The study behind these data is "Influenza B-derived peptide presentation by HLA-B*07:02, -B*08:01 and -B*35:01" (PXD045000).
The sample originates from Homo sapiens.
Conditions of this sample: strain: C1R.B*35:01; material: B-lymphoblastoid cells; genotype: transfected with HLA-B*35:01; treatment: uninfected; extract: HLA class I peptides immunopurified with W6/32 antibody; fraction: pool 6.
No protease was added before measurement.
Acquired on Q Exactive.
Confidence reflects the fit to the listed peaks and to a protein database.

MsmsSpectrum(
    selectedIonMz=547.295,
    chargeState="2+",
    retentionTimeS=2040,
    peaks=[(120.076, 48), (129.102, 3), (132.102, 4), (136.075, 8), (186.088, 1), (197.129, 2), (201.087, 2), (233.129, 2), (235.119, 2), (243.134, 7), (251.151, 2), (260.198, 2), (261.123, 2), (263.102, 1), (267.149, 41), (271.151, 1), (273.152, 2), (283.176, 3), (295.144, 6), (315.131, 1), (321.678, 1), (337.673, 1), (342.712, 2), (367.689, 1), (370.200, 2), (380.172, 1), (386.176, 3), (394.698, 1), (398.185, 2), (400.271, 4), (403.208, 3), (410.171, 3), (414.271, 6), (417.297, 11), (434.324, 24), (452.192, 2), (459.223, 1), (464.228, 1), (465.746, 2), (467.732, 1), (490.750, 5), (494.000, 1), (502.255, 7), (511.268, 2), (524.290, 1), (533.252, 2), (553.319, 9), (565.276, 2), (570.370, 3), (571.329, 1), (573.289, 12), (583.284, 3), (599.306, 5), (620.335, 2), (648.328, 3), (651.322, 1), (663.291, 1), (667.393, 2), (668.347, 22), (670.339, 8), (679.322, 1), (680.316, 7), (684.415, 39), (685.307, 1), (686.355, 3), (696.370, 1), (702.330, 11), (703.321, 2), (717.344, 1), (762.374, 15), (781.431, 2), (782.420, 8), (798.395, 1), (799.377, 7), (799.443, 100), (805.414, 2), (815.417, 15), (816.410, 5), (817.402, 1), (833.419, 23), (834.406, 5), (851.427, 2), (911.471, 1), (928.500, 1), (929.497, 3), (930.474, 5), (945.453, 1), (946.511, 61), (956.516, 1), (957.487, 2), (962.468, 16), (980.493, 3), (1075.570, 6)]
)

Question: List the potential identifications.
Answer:
1. FFDNRPGKL - 99%

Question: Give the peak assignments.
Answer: 132.102 y1 +L | 260.198 y2 +K | 414.271 y4 +PG | 570.370 y5 +R | 684.415 y6 +N | 342.712 y6++ | 799.443 y7 +D | 946.511 y8 +F | 295.144 b2 +FF | 410.171 b3 +D | 680.316 b5 +NR | 667.393 y6-NH3 | 781.431 y7-H2O | 782.420 y7-NH3 | 928.500 y8-H2O | 663.291 b5-NH3 | 945.453 b8-NH3 | 267.149 a2 | 263.102 internal-FD | 271.151 internal-NR | 283.176 internal-PGK | 386.176 internal-DNR
Likely also present: YPHLHNAEL, charge 2, m/z 547.28; its peaks: 261.123 b2 | 398.185 b3 | 511.268 b4 | 583.284 y5 | 648.328 b5 | 696.370 y6 | 762.374 b6 | 930.474 y8